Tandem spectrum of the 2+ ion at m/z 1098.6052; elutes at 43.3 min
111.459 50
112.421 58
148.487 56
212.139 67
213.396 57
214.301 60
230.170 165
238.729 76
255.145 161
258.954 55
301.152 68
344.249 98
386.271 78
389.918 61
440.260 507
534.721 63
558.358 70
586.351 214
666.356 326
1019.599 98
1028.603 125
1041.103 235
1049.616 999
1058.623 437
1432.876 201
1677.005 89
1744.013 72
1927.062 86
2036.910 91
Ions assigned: 440.260 [y4], 666.356 [y6 +PE], 386.271 [b1 +[TMT6plex]-R], 586.351 [b3 +AE], 255.145 [y2-NH3], 1432.876 [b9-H3PO4], 558.358 [a3], 1049.616 [parent-H3PO4++], 230.170 [intact tag]
Possible identities:
  [TMT6plex]-RAEVLGHK[TMT6plex]T[Phospho]PEPAPR (prob. 90%)
Mods: a TMT 6/10/11-plex tag on the N-terminus, a TMT 6/10/11-plex tag on K8 and phosphorylation on T9
Molecular formula: C88[13C]8H161N26[15N]2O28P
Calculated mass: 2195.1982 Da
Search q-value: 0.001
Protein: Septin-9 (SEPTIN9, Q9UHD8)
Taxon: Homo sapiens

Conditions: Sample from Homo sapiens. Recorded for this sample: strain: HuCCT1; material: biliary tract cancer cells; extract: IMAC phosphopeptide enrichment. The proteins underwent trypsin digestion. Instrument of acquisition: Q Exactive.